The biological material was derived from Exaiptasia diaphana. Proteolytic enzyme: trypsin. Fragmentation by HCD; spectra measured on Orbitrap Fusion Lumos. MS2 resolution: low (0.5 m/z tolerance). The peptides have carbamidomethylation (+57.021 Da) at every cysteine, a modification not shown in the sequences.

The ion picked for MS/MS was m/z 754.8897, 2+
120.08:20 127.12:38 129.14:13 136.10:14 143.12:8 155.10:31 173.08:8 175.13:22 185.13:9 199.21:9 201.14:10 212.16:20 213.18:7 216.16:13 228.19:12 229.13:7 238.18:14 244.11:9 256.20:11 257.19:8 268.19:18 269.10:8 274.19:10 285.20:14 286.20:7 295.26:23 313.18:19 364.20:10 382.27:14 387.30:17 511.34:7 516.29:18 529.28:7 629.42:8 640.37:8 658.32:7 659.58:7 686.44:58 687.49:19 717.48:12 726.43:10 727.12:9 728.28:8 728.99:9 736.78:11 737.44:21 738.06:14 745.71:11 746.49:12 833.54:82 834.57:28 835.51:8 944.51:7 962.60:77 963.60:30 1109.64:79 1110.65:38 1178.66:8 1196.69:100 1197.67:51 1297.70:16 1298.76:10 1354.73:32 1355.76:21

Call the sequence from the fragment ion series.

A neutral mass of 1507.765 Da follows from the precursor at m/z 754.8897 with charge 2+.

y ions: C-terminus first, starting mass water plus a proton (19.018):
y1 175.13: +156.11 = R
y2 274.19: +99.06 = V
y3 387.30: +113.11 = L/I
y4 516.29: +128.99 = E
y5 629.42: +113.13 = L/I
y6 686.44: +57.02 = G
y7 833.54: +147.10 = F
y8 962.60: +129.06 = E
y9 1109.64: +147.04 = F
y10 1196.69: +87.05 = S
y11 1297.70: +101.01 = T
y12 1354.73: +57.03 = G
Mass difference, last y ion to MH+: 154.04 = a mass that would fit G + P

Reading the b ions from the N-terminus, with a proton (1.007) as the start:
b2 155.10: +154.09 = a mass that would fit G + P
b3 212.16: +57.06 = G
b4 313.18: +101.02 = T

From these steps alone: <gap 154.09>GTSFEFGLELVR. L is written for L/I.

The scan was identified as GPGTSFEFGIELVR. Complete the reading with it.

154.09: GP, 154.074 by calculation
The whole peptide comes to 1507.767 Da, against 1507.765 measured.

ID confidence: 0.99
Annotation: immonium F at 120.08, a2 at 127.12, b2 at 155.10, y1 at 175.13, b3 at 212.16, y2-H2O at 256.20, y2 at 274.19, a4 at 285.20, b4-H2O at 295.26, b4 at 313.18, b5-H2O at 382.27, y3 at 387.30, y4 at 516.29, b6-H2O at 529.28, y5 at 629.42, y11-H2O 2+ at 640.37, b7-H2O at 658.32, y6 at 686.44, y6 M+1 at 687.49, y13 2+ at 726.43, y7 at 833.54, y7 M+1 at 834.57, y8-H2O at 944.51, y8 at 962.60, y8 M+1 at 963.60, y9 at 1109.64, y9 M+1 at 1110.65, y10-H2O at 1178.66, y10 at 1196.69, y10 M+1 at 1197.67, y11 at 1297.70, y11 M+1 at 1298.76, y12 at 1354.73, y12 M+1 at 1355.76